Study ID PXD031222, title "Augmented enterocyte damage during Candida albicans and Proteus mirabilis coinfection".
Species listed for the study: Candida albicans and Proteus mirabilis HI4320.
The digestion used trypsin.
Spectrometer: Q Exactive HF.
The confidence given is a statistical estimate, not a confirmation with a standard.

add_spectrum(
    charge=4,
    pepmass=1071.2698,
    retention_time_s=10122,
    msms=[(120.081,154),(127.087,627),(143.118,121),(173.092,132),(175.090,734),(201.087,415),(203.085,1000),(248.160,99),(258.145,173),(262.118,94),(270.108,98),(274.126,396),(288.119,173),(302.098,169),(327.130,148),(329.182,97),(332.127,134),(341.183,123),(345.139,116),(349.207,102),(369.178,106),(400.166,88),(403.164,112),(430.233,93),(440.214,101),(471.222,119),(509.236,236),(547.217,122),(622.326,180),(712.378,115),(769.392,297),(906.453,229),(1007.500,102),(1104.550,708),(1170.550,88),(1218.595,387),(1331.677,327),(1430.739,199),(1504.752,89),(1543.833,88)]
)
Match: AMAESGIADDANYFLGSHLGFIANSGEIVLNPTHFLC(cam)TTK
Estimated confidence: high, 90%
Chemical formula: C190H289N49O60S2
Calculated mass: 4281.0511 Da
Mass error: -0.2 ppm
Matched intensity: 78%
Organism: Proteus mirabilis
Residues the ladder does not order: A1-M2, S5-G6, I7-E27, T39-K40
Marked peaks:
b2: 203.09
a2: 175.09
y9: 1104.55
internal AE: 201.09
b3: 274.13
y10: 1218.60
y11: 1331.68
y6: 769.39
y4: 509.24
y7: 906.45
y12: 1430.74
y5: 622.33
internal SGI: 258.15
internal AES: 288.12
internal ADD: 302.10
Imm-F: 120.08
internal MAE: 332.13
internal AE-CO: 173.09
b6: 547.22
internal AESG: 345.14
b4: 403.16
y8: 1007.50
y3: 349.21
y2: 248.16
internal AES-H2O: 270.11
internal SGIA: 329.18
y13: 1543.83